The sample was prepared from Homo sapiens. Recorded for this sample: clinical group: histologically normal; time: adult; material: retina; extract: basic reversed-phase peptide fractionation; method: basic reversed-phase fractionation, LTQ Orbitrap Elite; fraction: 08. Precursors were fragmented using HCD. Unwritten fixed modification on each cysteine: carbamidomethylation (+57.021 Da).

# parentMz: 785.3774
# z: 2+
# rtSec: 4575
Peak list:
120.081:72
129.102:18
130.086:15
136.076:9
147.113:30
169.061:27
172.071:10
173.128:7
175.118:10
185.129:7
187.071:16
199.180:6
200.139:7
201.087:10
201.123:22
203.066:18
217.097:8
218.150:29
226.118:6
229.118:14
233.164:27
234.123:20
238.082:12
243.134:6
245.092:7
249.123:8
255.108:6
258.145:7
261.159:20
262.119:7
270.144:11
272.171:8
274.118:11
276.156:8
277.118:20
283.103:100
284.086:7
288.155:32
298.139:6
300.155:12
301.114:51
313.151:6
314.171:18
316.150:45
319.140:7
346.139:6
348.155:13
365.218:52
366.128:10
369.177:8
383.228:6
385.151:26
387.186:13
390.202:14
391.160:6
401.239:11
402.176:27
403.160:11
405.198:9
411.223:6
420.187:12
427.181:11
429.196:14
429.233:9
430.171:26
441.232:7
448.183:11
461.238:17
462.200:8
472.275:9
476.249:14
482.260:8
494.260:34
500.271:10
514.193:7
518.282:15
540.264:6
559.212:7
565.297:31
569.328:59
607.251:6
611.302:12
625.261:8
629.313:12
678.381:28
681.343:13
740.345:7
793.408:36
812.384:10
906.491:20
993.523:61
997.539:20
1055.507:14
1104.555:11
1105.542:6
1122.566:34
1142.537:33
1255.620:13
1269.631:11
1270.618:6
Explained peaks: F immonium 120.081; y1-H2O 129.102; y1-NH3 130.086; y1 147.113; b2-H2O 169.061; int. GN 172.071; int. LA 185.129; b2 187.071; y2-H2O 200.139; int. AE 201.087; y2-NH3 201.123; y2 218.150; int. LD 229.118; int. NF-CO 234.123; int. FE-CO 249.123; int. NF 262.119; int. FE 277.118; b3-H2O 283.103; b3-NH3 284.086; int. SLD-H2O 298.139; int. DLA 300.155; b3 301.114; int. LAE 314.171; int. SLD 316.150; int. GNF 319.140; int. AEF 348.155; y3 365.218; int. NFE 391.160; a4 420.187; int. DLAE 429.196; int. SLDL 429.233; b4-H2O 430.171; b4 448.183; int. LAEF 461.238; y4-H2O 476.249; y4 494.260; b5-H2O 559.212; y5 565.297; y6 678.381; y7 793.408; y8 906.491; y9 993.523; y10-H2O 1104.555; y10-NH3 1105.542; y10 1122.566; y11 1269.631
Peptide: EGNFESLDLAEFAK
Assignment confidence: firm
Error: +2.8 ppm; Explained intensity: 61%; Bonds covered: 12 of 13; Protein match: FUN14 domain-containing protein 2 (FUNDC2, Q9BWH2); Residues whose order the peaks leave open: E1-G2